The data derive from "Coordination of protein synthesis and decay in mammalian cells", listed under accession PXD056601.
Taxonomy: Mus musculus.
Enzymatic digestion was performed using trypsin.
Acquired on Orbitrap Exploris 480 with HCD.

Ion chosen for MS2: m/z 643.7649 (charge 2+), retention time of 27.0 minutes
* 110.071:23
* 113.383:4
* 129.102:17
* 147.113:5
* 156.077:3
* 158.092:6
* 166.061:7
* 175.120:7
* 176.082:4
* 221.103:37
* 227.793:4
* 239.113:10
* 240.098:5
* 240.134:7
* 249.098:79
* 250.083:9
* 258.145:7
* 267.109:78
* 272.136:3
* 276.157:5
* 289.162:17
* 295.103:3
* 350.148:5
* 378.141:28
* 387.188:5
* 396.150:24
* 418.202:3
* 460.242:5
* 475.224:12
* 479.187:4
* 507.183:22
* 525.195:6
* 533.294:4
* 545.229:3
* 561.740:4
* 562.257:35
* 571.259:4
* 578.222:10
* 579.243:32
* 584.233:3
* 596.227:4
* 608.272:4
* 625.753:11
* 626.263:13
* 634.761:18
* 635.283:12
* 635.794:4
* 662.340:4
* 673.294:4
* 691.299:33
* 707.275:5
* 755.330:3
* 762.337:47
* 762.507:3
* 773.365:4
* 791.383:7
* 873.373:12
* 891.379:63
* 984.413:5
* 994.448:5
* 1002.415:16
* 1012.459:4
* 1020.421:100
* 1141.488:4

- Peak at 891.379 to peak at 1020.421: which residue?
  The peaks are 129.042 apart, matching glutamate (E) with residue mass 129.043.

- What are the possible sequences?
  1. EHEEAESGEGGR (confidence 99%)

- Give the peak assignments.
  110.071 is H immonium; 158.092 is y1-NH3; 175.120 is y1; 239.113 is a2; 249.098 is b2-H2O; 267.109 is b2; 272.136 is y3-NH3; 289.162 is y3; 378.141 is b3-H2O; 396.150 is b3; 418.202 is y4; 475.224 is y5; 507.183 is b4-H2O; 525.195 is b4; 545.229 is y6-NH3; 562.257 is y6; 578.222 is b5-H2O; 579.243 is y11++; 596.227 is b5; 634.761 is precursor-H2O++; 673.294 is y7-H2O; 691.299 is y7; 762.337 is y8; 873.373 is y9-H2O; 891.379 is y9; 1002.415 is y10-H2O; 1020.421 is y10

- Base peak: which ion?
  m/z 1020.421 is identified as y10, representing the last 10 residues (EEAESGEGGR), charge 1+.

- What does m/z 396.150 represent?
  m/z 396.150 is identified as b3, representing the first 3 residues (EHE), charge 1+.

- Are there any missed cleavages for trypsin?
  It has none.